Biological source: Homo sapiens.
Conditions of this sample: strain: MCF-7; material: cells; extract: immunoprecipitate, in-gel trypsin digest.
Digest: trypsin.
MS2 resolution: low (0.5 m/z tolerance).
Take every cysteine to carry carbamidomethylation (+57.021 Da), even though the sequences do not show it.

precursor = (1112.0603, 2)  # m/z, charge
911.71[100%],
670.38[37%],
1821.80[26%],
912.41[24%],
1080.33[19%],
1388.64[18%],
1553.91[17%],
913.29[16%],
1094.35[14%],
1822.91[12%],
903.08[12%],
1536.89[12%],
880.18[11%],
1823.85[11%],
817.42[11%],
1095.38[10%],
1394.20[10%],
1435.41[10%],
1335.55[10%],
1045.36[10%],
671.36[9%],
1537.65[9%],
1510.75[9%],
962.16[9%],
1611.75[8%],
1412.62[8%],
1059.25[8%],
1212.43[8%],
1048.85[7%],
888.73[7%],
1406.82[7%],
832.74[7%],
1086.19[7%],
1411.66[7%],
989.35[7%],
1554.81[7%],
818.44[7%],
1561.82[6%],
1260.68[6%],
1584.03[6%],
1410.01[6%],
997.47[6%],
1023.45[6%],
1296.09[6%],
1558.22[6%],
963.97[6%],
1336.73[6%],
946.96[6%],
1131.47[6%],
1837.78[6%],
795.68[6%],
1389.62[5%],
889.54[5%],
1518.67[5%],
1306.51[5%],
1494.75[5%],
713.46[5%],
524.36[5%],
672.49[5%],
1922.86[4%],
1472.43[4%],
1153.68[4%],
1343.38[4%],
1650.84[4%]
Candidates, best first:
1) SQSVPLTVM[+15.9949]M[+15.9949]QTAFPNALQK (90%)
Elemental formula: C96H159N25O31S2
Monoisotopic mass: 2222.1075 Da
Precursor mass error: -0.7 ppm
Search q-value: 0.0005
Protein match: DNA-binding protein RFX7 (RFX7, Q2KHR2)
Protein's organism: Homo sapiens
Stretches of unproven order: S1-V4, P5-L6, M9-T12, N16-K20
Fragment annotation: 670.38: y6, 817.42: y7, 1411.66: y12, 1510.75: y13, 1611.75: y14, 1821.80: y16, 911.71: y16++, 713.46: b7, 1335.55: b12, 1650.84: b15, 1388.64: b13-H2O, 671.36: y6 13C, 818.44: y7 13C, 1336.73: b12 13C, 1822.91: y16 13C